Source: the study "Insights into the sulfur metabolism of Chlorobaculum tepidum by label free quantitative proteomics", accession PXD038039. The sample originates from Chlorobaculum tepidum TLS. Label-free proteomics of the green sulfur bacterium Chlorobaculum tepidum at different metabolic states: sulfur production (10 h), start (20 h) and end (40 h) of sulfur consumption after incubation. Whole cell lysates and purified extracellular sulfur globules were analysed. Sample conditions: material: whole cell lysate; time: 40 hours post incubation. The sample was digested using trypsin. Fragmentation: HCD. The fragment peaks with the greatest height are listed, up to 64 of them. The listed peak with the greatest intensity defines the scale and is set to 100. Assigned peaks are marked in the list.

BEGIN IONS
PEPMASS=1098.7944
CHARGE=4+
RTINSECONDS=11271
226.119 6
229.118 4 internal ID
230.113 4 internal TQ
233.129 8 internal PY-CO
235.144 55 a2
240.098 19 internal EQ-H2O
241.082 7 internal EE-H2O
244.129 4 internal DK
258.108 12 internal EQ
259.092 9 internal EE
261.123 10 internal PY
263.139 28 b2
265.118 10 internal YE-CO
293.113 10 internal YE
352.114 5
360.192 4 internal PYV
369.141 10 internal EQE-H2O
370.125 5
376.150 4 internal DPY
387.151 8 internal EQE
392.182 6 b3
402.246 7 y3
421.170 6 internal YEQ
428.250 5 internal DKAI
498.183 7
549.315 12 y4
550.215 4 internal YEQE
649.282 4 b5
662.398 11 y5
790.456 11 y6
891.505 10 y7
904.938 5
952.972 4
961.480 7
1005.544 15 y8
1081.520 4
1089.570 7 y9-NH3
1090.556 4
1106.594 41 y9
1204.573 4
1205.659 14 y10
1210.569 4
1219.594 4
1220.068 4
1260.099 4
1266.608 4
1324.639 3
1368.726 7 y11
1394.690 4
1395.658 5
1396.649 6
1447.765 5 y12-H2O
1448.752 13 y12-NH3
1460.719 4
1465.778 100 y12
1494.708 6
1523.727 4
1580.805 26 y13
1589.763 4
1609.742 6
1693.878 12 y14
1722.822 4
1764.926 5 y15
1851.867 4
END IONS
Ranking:
  VYEQEEIDVEAIIREYEEFDKAIDPYVTNTQLFLNR, 90%
Modifications: none | Molecular formula: C198H299N47O66 | Precursor error: -0.0 ppm | Matched intensity: 81% | Protein: Adenylosuccinate synthetase (purA, Q8KAK6) | Location: 186-221 | Residues whose order the peaks leave open: V1-Y2, Q4-E5, E6-K21, L34-R36